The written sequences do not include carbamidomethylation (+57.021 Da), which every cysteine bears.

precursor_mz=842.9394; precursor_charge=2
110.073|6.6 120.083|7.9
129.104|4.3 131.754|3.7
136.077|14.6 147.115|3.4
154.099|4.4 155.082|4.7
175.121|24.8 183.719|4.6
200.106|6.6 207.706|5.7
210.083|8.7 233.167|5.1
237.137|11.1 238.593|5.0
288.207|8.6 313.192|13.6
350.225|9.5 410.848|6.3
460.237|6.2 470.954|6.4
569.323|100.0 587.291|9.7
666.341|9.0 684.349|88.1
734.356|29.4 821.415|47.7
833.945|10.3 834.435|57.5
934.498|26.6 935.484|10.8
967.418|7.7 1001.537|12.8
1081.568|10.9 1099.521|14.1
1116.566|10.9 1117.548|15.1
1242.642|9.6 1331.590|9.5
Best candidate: QALYQFLHN(+0.98)GSHLR (0.99)
PTMs: deamidation on N9
Calculated mass: 1683.8481 Da
Matched intensity: 76%
Species: Homo sapiens
Measured neutral mass: 1683.864 Da
Peak identities:
175.121 y1
288.207 y2
569.323 y5
684.349 y6
821.415 y7
934.498 y8
1081.568 y9
200.106 b2
313.192 b3
1001.537 b8
1116.566 b9
587.291 b10++
666.341 y6-H2O
734.356 b6-NH3
833.945 p-H2O++
834.435 p-NH3++
110.073 imm(H)
120.083 imm(F)
136.077 imm(Y)

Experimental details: Sample origin: Homo sapiens. Protease used: trypsin. Method used for fragmentation: HCD.